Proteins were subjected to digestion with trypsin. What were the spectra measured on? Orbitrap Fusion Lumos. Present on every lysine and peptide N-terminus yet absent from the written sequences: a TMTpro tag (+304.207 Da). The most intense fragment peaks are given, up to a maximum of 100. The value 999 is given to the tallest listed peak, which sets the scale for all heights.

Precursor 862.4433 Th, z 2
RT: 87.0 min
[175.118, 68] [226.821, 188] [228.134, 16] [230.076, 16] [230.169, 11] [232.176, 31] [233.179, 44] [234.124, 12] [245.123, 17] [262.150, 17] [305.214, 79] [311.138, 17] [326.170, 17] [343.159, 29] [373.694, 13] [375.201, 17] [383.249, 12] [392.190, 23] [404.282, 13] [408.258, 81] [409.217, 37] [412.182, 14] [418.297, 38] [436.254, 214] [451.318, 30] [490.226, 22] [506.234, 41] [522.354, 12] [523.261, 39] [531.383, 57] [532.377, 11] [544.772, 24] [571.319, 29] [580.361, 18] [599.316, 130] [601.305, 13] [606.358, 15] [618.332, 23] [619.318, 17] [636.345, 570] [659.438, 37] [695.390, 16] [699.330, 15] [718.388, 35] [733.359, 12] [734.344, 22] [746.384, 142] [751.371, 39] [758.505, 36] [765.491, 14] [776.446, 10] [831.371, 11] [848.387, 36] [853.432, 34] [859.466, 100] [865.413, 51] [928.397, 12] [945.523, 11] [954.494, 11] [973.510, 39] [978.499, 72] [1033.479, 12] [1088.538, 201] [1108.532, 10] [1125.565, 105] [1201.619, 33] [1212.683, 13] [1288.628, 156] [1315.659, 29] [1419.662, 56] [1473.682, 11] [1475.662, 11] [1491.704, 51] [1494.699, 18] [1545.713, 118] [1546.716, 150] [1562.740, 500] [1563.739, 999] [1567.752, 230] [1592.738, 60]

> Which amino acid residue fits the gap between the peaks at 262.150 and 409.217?
The difference is 147.067, which corresponds to phenylalanine (F), residue mass 147.068.

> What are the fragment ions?
175.118 is y(1)+ +R; 262.150 is y(2)+ +S; 409.217 is y(3)+ +F; 523.261 is y(4)+ +N; 636.345 is y(5)+ +L; 751.371 is y(6)+ +D; 865.413 is y(7)+ +N; 978.499 is y(8)+ +L; 1125.565 is y(9)+ +F; 1288.628 is y(10)+ +Y; 436.254 is b(1)+ +M; 599.316 is b(2)+ +Y; 746.384 is b(3)+ +F; 859.466 is b(4)+ +L; 973.510 is b(5)+ +N; 1088.538 is b(6)+ +D; 1201.619 is b(7)+ +L; 1315.659 is b(8)+ +N; 245.123 is y(2)-NH3+; 392.190 is y(3)-NH3+; 506.234 is y(4)-NH3+; 618.332 is y(5)-H2O+; 619.318 is y(5)-NH3+; 733.359 is y(6)-H2O+; 734.344 is y(6)-NH3+; 848.387 is y(7)-NH3+; 1108.532 is y(9)-NH3+; 408.258 is a(1)+; 571.319 is a(2)+; 718.388 is a(3)+; 853.432 is precursor-H2O++; 228.134 is LN internal; 230.076 is ND internal; 311.138 is YF internal; 343.159 is LND internal; 375.201 is FLN internal; 490.226 is FLND internal; 305.214 is intact tag

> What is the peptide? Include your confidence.
MYFLNDLNFSR (confident)

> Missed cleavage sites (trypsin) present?
No.